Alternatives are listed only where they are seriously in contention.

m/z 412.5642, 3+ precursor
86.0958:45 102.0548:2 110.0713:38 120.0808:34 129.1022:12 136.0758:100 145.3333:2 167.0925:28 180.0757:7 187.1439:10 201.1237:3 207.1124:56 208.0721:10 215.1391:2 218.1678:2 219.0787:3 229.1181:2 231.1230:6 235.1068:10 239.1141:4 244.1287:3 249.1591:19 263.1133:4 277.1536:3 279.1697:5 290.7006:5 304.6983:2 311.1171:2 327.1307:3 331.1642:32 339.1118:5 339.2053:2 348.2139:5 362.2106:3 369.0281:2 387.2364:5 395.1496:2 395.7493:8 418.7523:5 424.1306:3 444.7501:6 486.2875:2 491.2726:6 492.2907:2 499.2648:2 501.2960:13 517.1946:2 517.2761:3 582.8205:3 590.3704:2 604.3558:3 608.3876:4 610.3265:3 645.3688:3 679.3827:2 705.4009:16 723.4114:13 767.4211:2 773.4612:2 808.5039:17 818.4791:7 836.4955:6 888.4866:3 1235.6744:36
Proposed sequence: AYLDKKHTIF
Estimated probability: 99%
Molecular formula: C59H90N14O15; Calculated mass: 1234.6710 Da; Precursor error: -0.2 ppm; Intensity explained: 64%; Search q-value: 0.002; Taxon: Homo sapiens
Peaks accounted for: 86.0958 (immonium L/I), 110.0713 (immonium H), 120.0808 (immonium F), 136.0758 (immonium Y), 187.1439 (internal-TI-CO), 201.1237 (internal-LD-CO), 207.1124 (a2+), 215.1391 (internal-TI), 229.1181 (internal-LD), 235.1068 (b2+), 239.1141 (internal-HT), 244.1287 (internal-DK), 249.1591 (internal-YL-CO), 277.1536 (internal-YL), 279.1697 (y2+), 362.2106 (y3-H2O+), 387.2364 (y6++), 444.7501 (y7++), 492.2907 (y8-H2O++), 499.2648 (y4-H2O+), 501.2960 (y8++), 517.2761 (y4+), 582.8205 (y9++), 645.3688 (y5+), 773.4612 (y6+), 888.4866 (y7+), 1235.6744 (parent+)

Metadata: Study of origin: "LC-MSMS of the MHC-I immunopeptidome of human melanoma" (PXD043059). Organism(s): Homo sapiens. Experimental condition: extract: MHC class I immunoprecipitated peptides. Enzyme: none (no digestion step). Measured on orbitrap.